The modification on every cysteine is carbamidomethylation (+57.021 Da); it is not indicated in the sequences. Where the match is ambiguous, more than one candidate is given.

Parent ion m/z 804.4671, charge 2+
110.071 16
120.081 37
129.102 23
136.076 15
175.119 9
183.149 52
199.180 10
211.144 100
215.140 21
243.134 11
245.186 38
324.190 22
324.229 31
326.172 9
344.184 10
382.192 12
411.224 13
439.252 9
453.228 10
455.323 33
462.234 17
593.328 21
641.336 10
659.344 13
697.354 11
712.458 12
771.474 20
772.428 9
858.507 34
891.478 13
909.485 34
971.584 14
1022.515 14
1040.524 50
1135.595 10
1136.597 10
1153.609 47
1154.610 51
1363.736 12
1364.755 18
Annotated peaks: y2 +IL at 245.19; y4 +PL at 455.32; b2 +EL at 243.13; b3 +T at 344.18; b6 +LMA at 659.34; b7 +L at 772.43; b8 +H at 909.49; b9 +M at 1040.52; b10 +I at 1153.61; b12 +PL at 1363.74; b3-H2O at 326.17; b4-H2O at 439.25; b6-H2O at 641.34; b8-H2O at 891.48; b9-H2O at 1022.52; b10-H2O at 1135.60; a2 at 215.14; int(IPL) at 324.23; int(LHM) at 382.19; int(MALH) at 453.23; Imm-H at 110.07; b10-H2O M+1 at 1136.60; b10 M+1 at 1154.61
Putative peptide: ELTLMALHMIPLIL, 0.99
PTMs: none; Chemical formula: C75H130N16O18S2; Calculated mass: 1606.9190 Da; Mass error: +0.4 ppm; Explained intensity: 52%; Backbone bonds with an ion: 8 of 13; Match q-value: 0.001; Precursor neutral mass: 1606.920 Da; Cleavage: one end was not made by the enzyme; Order taken from the database: E1-L2, L4-A6, P11-L12

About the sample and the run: The material is from Mus musculus. Experimental condition: genotype: wild type; material: heart; extract: integral membrane fraction (carbonate-extracted); time: adult. Protease used: trypsin.